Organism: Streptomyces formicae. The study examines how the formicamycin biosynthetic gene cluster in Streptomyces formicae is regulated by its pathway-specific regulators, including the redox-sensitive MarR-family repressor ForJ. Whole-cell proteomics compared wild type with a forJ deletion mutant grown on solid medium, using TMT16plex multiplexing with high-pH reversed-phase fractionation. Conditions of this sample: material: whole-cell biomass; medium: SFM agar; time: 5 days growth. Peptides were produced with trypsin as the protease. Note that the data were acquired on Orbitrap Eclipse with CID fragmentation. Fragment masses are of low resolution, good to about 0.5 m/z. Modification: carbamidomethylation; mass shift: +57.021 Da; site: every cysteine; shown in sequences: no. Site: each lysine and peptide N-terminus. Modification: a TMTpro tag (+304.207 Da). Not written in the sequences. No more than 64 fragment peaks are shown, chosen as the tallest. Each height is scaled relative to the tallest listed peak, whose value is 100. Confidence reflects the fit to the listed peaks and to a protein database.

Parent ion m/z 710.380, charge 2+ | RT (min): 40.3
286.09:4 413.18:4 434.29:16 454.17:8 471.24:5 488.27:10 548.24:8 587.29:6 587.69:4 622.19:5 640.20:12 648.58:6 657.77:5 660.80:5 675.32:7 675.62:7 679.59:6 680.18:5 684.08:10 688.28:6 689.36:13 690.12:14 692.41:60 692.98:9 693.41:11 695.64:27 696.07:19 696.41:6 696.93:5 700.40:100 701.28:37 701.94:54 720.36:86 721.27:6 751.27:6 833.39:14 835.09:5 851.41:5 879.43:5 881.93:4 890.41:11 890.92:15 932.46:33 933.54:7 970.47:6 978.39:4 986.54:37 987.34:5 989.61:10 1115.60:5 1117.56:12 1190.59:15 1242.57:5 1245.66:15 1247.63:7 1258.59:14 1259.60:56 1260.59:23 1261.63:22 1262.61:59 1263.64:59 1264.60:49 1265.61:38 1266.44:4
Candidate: ENGDLVGQQR
Confidence in the match: 0.99
Not ruled out: none in contention
Calculated monoisotopic mass: 1418.7438 Da
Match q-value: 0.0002
Precursor neutral mass: 1418.745 Da
Residues whose order the peaks leave open: G3-D4
Explained peaks:
488.27,y4
700.40,y6
986.54,y9
434.29,b1
548.24,b2
720.36,b4
833.39,b5
932.46,b6
989.61,b7
1117.56,b8
1245.66,b9
286.09,y2-17
413.18,y3-18
471.24,y4-17
721.27,b4 13C
933.54,b6 13C